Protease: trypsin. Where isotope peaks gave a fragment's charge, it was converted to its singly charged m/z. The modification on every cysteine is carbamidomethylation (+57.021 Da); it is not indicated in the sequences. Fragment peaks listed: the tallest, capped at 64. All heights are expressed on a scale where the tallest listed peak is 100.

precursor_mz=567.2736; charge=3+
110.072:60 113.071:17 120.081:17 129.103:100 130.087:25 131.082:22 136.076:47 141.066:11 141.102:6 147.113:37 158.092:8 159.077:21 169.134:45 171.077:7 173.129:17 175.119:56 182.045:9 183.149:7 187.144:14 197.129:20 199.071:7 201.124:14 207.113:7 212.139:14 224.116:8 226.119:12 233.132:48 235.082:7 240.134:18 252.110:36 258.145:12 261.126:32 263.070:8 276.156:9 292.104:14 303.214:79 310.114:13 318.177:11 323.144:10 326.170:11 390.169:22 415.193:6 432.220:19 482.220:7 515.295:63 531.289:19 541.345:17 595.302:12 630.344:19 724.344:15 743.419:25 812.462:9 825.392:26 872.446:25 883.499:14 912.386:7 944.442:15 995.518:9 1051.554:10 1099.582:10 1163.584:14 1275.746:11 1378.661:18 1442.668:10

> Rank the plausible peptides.
GTVDM[Oxidation]QDGHLVVNGNK (high, 99%)

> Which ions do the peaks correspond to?
immonium H: 110.072
y1-H2O: 129.103
y1-NH3: 130.087
y2++: 131.082
b2-H2O: 141.066
y1: 147.113
b2: 159.077
b3-H2O: 240.134
b3: 258.145
DGH internal: 310.114
y3: 318.177
y4-NH3: 415.193
y4: 432.220
y5: 531.289
y11-NH3: 1163.584
y13: 1442.668

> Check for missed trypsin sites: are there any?
No.